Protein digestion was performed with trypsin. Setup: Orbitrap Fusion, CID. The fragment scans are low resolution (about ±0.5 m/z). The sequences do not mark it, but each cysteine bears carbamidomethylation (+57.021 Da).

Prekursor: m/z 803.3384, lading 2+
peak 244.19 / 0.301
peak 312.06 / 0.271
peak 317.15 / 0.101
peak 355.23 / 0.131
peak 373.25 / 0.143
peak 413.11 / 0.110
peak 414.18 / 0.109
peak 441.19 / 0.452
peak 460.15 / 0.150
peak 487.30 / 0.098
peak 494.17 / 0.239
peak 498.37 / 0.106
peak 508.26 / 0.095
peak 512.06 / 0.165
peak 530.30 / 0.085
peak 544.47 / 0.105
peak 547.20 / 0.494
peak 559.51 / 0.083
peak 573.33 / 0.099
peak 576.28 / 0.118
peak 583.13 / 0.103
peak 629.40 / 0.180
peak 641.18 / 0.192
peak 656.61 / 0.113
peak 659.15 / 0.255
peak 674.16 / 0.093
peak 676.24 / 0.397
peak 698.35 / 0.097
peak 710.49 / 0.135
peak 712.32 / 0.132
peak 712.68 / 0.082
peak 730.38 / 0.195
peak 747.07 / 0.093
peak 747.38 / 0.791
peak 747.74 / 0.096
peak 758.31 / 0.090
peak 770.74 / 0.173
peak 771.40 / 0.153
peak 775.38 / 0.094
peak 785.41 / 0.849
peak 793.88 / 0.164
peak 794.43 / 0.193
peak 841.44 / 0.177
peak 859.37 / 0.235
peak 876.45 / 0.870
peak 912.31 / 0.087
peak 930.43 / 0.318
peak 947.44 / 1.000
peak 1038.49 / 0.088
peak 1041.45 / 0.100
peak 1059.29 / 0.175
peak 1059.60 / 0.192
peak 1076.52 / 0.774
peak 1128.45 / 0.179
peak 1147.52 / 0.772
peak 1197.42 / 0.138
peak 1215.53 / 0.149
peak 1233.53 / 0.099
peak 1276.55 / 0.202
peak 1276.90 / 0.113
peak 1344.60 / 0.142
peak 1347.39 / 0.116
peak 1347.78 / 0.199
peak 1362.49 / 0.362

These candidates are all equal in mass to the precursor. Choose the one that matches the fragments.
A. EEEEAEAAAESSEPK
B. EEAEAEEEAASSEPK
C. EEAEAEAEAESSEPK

Final answer: C, EEAEAEAEAESSEPK. Counting the matched b and y ions gives 13 for A, 15 for B and 21 for C.

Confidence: confident, 99%
Peak identities: y2+ = 244.19, b3-H2O+ = 312.06, y3-H2O+ = 355.23, y3+ = 373.25, b4-H2O+ = 441.19, y4+ = 460.15, b5+ or y5-NH3+ = 530.30, y5+ = 547.20, b6-H2O+ = 641.18, b6+ = 659.15, y6+ = 676.24, b7-H2O+ = 712.32, b7+ or y7-NH3+ = 730.38, y7+ = 747.38, prec-H2O++ = 794.43, b8-H2O+ = 841.44, b8+ = 859.37, y8+ = 876.45, b9-H2O+ = 912.31, b9+ = 930.43, y9+ = 947.44, b10-H2O+ = 1041.45, b10+ = 1059.29, y10+ = 1076.52, b11-H2O+ = 1128.45, y11+ = 1147.52, b12-H2O+ = 1215.53, b12+ = 1233.53, y12+ = 1276.55, b13-H2O+ = 1344.60, b13+ = 1362.49